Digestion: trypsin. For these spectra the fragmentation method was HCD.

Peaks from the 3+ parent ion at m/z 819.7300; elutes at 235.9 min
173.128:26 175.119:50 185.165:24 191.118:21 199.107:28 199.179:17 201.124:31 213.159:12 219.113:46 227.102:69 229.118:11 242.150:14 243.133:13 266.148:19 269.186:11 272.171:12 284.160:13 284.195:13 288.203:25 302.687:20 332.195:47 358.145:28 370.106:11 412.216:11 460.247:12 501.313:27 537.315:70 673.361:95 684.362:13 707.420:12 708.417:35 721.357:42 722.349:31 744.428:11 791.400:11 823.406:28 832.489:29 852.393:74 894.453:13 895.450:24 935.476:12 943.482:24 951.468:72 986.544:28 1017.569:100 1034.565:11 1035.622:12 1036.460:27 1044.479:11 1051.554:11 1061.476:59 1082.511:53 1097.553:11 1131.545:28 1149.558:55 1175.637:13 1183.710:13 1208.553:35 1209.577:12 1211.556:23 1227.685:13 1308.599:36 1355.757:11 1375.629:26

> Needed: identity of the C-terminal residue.
Arginine [R].

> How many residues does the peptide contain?
21 residues in total.

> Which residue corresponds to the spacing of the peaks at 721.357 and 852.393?
The distance between the peaks is 131.036, which fits the residue mass of methionine (M), 131.040.

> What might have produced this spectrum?
[Acetyl]-LADELHMPSLPEMMFGDNVLR
Assignment confidence: confident, 99%

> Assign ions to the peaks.
y1	175.119
y2	288.203
internal-PEM	358.145
y4	501.313
y6	673.361
b6	721.357
b7	852.393
y8	951.468
y9	1082.511
b10-H2O	1131.545
b10	1149.558
y10	1211.556
y11	1308.599

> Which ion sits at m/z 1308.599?
What appears at m/z 1308.599 is y11, namely the last 11 residues (PEMMFGDNVLR), charge 1+.

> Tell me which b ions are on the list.
b6, b7 and b10.

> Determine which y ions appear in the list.
y1, y2, y4, y6, y8, y9, y10 and y11.